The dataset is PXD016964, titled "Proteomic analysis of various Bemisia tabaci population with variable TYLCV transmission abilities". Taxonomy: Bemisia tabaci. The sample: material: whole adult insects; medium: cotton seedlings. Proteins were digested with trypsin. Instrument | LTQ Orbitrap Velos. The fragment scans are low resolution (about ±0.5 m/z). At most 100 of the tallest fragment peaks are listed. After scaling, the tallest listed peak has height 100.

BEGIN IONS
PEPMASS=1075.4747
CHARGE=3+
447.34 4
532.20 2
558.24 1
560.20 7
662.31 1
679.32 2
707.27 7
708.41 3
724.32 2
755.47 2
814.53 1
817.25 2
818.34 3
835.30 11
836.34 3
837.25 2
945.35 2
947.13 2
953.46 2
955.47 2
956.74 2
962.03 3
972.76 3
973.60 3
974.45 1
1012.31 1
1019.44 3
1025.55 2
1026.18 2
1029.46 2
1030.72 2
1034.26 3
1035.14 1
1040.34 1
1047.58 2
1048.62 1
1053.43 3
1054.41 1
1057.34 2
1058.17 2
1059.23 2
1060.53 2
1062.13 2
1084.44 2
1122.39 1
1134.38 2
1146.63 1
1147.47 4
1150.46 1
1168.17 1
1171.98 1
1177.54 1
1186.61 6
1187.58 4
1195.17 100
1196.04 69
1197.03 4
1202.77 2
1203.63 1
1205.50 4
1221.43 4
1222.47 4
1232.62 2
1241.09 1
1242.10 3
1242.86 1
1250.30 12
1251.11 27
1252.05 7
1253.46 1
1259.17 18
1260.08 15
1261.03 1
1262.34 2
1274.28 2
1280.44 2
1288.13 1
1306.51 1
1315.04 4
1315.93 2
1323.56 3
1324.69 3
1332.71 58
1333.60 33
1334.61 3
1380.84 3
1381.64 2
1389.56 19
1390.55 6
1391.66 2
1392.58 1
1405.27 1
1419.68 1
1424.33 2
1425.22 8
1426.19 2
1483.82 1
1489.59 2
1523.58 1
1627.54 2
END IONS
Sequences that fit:
#1 C[+45.9877]PEALFQPSFLGMESC[+45.9877]GIHETVYNSIMK picked at isotope +1 - fairly high, 85%
PTMs: methylthio (MMTS) blocking on C1 and methylthio (MMTS) blocking on C16
Molecular formula: C140H215N33O42S6
Backbone bonds with an ion: 7 of 27
Residues the ladder does not order: C1-A4, P8-S9, L11-I18, H19-K28
Interpreted peaks: [(1195.17, "y21++"), (1332.71, "y23++"), (1389.56, "y24++"), (1259.17, "y22++"), (1250.30, "y22-H2O++"), (835.30, "b7+"), (560.20, "b5+"), (707.27, "b6+"), (1221.43, "y10+"), (1222.47, "y10+ iso1"), (708.41, "b6+ iso1"), (1019.44, "b9+"), (818.34, "b7-NH3+"), (1323.56, "y23-H2O++"), (1029.46, "y18++"), (532.20, "a5+"), (679.32, "a6+")]